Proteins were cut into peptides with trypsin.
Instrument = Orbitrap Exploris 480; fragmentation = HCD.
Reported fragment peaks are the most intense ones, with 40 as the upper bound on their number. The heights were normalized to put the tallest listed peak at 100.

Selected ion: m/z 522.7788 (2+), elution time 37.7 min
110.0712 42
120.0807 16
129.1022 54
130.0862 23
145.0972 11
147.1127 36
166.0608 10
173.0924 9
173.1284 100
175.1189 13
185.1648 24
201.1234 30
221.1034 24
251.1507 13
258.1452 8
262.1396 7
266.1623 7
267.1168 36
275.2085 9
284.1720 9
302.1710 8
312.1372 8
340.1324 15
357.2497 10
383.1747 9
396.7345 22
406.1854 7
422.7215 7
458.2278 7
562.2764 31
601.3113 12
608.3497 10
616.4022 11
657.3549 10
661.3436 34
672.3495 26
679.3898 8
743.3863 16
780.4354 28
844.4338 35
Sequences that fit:
1. SITAAAM[Oxidation]VHK [near certain, 99%]
Molecular formula: C44H77N13O14S
Error: -0.3 ppm
Share of listed intensity explained: 59%
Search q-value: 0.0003
Measured neutral mass: 1043.543 Da
Residues whose order the peaks leave open: S1-I2, A6-V8
Explained peaks: immonium H 110.0712, y1-H2O 129.1022, y1-NH3 130.0862, internal TA-CO 145.0972, y1 147.1127, internal TA 173.0924, a2 173.1284, b2 201.1234, y2-H2O 266.1623, y2 284.1720, b3 302.1710, y8++ 422.7215, y5 601.3113, y6-CH4SO 608.3497, y6 672.3495, y7-CH4SO 679.3898, y7 743.3863, y8-CH4SO 780.4354, y8 844.4338